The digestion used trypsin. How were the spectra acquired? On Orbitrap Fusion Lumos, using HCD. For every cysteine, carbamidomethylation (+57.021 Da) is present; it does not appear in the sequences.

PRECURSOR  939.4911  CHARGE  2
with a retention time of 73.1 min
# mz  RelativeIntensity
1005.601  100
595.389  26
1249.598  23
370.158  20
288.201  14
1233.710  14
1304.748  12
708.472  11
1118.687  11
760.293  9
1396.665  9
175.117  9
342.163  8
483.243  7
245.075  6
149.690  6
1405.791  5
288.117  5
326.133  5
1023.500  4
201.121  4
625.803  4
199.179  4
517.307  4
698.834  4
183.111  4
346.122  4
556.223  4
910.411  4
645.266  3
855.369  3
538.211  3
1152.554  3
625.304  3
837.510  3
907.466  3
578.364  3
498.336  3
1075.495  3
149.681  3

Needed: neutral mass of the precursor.
1876.968 Da. Working: subtract the proton mass 1.00728 from the m/z, then multiply by 2.

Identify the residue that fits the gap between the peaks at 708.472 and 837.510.
Difference 129.038, in line with glutamate (E) (residue mass 129.043).

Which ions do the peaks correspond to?
175.117 → y1
288.201 → y2
498.336 → y4
595.389 → y5
708.472 → y6
837.510 → y7
1005.601 → y9
1118.687 → y10
1233.710 → y11
1304.748 → y12
1405.791 → y13
645.266 → b6
760.293 → b7
578.364 → y5-NH3
326.133 → b3-H2O
556.223 → b5-H2O
855.369 → b8-H2O
201.121 → a2
245.075 → internal DE
288.117 → internal TAD
346.122 → internal DET

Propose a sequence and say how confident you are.
EVDETADLPAELPPLLR
Reliability: confident

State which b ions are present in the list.
b6 and b7.

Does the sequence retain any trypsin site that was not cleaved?
Zero missed sites.